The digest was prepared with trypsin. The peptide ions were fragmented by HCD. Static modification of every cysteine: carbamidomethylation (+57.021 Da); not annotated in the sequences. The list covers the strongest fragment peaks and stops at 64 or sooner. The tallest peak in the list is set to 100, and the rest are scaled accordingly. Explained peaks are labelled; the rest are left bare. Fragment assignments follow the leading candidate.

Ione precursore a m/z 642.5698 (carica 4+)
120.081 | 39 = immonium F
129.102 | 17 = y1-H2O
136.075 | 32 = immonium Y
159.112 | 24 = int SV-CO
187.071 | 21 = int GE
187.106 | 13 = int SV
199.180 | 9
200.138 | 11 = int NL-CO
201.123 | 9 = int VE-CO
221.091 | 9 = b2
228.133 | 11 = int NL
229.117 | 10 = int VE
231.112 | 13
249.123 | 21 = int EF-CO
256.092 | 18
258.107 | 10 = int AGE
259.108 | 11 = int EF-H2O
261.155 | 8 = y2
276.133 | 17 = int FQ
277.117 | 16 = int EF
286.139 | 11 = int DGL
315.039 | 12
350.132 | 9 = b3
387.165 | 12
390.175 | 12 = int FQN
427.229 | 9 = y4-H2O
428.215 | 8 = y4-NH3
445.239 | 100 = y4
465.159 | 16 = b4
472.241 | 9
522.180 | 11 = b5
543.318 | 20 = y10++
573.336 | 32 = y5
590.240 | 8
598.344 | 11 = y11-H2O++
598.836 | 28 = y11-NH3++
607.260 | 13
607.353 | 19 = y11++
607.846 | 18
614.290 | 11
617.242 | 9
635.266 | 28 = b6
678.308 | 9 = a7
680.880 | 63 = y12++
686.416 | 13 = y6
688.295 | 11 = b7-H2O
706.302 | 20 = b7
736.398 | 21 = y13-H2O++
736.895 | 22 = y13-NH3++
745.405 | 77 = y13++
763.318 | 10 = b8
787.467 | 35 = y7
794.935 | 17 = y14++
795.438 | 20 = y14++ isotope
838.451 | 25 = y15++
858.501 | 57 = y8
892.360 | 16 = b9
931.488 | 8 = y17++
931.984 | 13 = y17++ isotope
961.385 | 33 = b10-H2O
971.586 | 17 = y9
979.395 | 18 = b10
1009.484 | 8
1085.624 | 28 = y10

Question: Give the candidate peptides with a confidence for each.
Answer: {"YGEDGLAGESVEFQNLATLKPSNK": "99%"}

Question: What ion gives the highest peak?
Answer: The peak at m/z 445.239 is the ion y4, which here means the last 4 residues (PSNK), charge 1+.

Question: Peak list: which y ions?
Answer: y2, y4, y5, y6, y7, y8, y9, y10, y11, y12, y13, y14, y15 and y17.

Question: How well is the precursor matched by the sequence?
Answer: m/z calculated: 642.5711. Resulting error: -2.0 ppm.